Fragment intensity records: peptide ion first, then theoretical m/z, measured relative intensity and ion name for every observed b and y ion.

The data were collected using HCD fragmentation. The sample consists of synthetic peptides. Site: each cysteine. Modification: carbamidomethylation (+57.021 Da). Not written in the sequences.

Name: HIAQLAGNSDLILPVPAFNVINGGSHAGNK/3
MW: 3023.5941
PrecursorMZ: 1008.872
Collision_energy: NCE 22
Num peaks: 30
251.150 225 b2
318.177 56 y3
450.246 57 b4
560.791 265 b11 2+
563.330 104 b5
617.333 616 b12 2+
634.367 93 b6
673.875 400 b13 2+
722.401 181 b14 2+
727.348 85 y8
741.876 999 y15 2+
771.936 105 b15 2+
839.937 966 y17 2+
841.391 132 y9
896.479 336 y18 2+
954.475 183 y10
1007.490 105 b10
1036.070 152 b20 2+
1120.575 268 b11
1167.587 111 y12
1196.124 91 y24 2+
1231.643 117 y25 2+
1233.659 366 b12
1346.743 533 b13
1385.692 83 y14
1387.733 159 y28 2+
1439.752 77 b29 2+
1482.745 404 y15
1542.864 182 b15
1678.866 297 y17

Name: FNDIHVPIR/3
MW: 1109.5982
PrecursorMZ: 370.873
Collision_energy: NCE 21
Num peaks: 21
175.119 73 y1
193.132 107 y3 2+
242.666 38 y4 2+
262.119 88 b2
288.203 16 y2
311.195 332 y5 2+
314.148 227 b5 2+
363.682 81 b6 2+
367.737 331 y6 2+
377.146 72 b3
385.256 836 y3
412.208 1 b7 2+
425.251 421 y7 2+
482.272 999 y8 2+
484.324 195 y4
490.230 15 b4
621.383 106 y5
627.289 115 b5
726.357 6 b6
734.467 10 y6
849.494 2 y7

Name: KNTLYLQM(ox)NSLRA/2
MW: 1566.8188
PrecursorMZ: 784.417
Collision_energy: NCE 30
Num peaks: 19
243.145 377 b2
246.156 91 y2
344.193 237 b3
359.240 96 y3
446.272 125 y4
457.277 312 b4
560.315 174 y5
620.340 180 b5
707.350 250 y6
720.369 59 y12 2+
733.424 210 b6
739.893 187 b12 2+
835.409 612 y7
861.483 133 b7
948.493 773 y8
1111.556 999 y9
1224.641 295 y10
1325.688 373 y11
1439.731 374 y12

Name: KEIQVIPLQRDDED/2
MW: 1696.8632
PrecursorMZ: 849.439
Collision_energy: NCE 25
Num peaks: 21
258.145 39 b2
371.229 126 b3
499.287 62 b4
598.356 249 b5
603.372 34 b10 2+
649.242 51 y5
660.885 88 b11 2+
711.440 549 b6
718.399 242 b12 2+
720.870 14 y12 2+
777.301 26 y6
782.920 172 b13 2+
785.391 25 y13 2+
890.385 26 y7
921.577 13 b8
987.438 999 y8
1049.635 13 b9
1100.522 277 y9
1199.590 138 y10
1327.649 83 y11
1440.733 54 y12

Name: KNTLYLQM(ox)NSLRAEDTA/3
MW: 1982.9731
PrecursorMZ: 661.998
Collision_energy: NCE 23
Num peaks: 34
191.103 549 y2
243.145 52 b2
306.130 138 y3
310.674 9 b5 2+
344.193 40 b3
367.216 113 b6 2+
388.201 9 y7 2+
431.245 185 b7 2+
435.172 38 y4
457.277 215 b4
488.738 24 y9 2+
504.763 304 b8 2+
506.209 48 y5
561.784 105 b9 2+
562.256 141 y10 2+
605.300 351 b10 2+
620.340 496 b5
626.285 261 y11 2+
682.827 143 y12 2+
733.424 342 b6
739.893 194 b12 2+
764.359 60 y13 2+
775.394 384 y7
775.411 384 b13 2+
839.933 477 b14 2+
861.483 204 b7
862.427 176 y8
897.446 999 b15 2+
947.970 530 b16 2+
976.469 205 y9
1008.518 41 b8
1122.561 13 b9
1123.505 131 y10
1251.563 13 y11

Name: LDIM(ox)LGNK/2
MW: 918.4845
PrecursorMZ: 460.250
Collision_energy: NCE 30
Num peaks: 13
147.113 282 y1
216.134 29 y4 2+
229.118 560 b2
261.156 148 y2
318.177 314 y3
342.202 102 b3
346.194 295 y6 2+
431.261 424 y4
489.238 135 b4
578.297 580 y5
602.322 25 b5
691.381 730 y6
806.408 999 y7

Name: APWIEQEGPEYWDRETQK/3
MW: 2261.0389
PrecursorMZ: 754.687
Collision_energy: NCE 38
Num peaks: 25
147.113 388 y1
169.097 959 b2
275.171 133 y2
331.185 94 y5 2+
355.176 999 b3
376.219 217 y3
468.261 201 b4
563.270 140 y8 2+
597.303 112 b5
661.363 692 y5
676.318 219 y10 2+
704.828 433 y11 2+
725.362 36 b6
769.350 179 y12 2+
776.390 514 y6
833.379 141 y13 2+
897.900 274 y14 2+
954.442 252 y15 2+
962.469 732 y7
1047.482 120 y16 2+
1125.532 613 y8
1254.575 112 y9
1351.628 402 y10
1408.649 514 y11
1537.692 205 y12

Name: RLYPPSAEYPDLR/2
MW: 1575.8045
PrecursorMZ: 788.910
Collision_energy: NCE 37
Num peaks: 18
175.119 208 y1
270.192 37 b2
288.203 999 y2
433.256 59 b3
500.283 11 y4
524.259 11 y9 2+
572.785 33 y10 2+
663.346 76 y5
714.393 11 b6
785.430 16 b7
863.426 12 y7
914.473 105 b8
950.458 17 y8
1047.510 46 y9
1077.536 33 b9
1144.563 84 y10
1289.616 275 b11
1420.711 31 y12

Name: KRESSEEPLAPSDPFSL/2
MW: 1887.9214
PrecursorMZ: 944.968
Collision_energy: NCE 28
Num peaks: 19
219.134 40 y2
366.202 41 y3
463.255 617 y4
564.288 76 b10 2+
578.282 78 y5
713.844 199 b13 2+
717.353 77 b6
762.367 908 y7
762.370 908 b14 2+
833.404 168 y8
835.905 189 b15 2+
846.395 324 b7
879.421 192 b16 2+
943.448 26 b8
1043.541 141 y10
1056.532 219 b9
1127.569 999 b10
1311.654 28 b12
1426.681 258 b13

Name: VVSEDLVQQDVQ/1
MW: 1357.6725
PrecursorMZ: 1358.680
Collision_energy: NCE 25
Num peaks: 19
147.076 62 y1
199.144 9 b2
246.145 31 y2
361.172 14 y3
415.219 10 b4
489.230 154 y4
530.246 127 b5
617.289 999 y5
643.330 866 b6
716.357 246 y6
742.398 789 b7
829.441 94 y7
870.457 535 b8
944.468 38 y8
998.515 508 b9
1073.511 32 y9
1113.542 820 b10
1160.543 137 y10
1212.611 676 b11

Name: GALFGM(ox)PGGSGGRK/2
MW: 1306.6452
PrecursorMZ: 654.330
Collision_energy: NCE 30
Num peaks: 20
147.113 45 y1
242.150 255 b3
358.196 72 y8 2+
389.218 12 b4
417.257 21 y4
431.714 48 y9 2+
446.240 44 b5
460.224 63 y10 2+
504.289 22 y5
533.759 183 y11 2+
561.310 19 y6
590.301 141 y12 2+
593.275 86 b6
618.332 45 y7
625.819 21 y13 2+
715.385 999 y8
862.420 71 y9
919.441 285 y10
1066.510 142 y11
1179.594 22 y12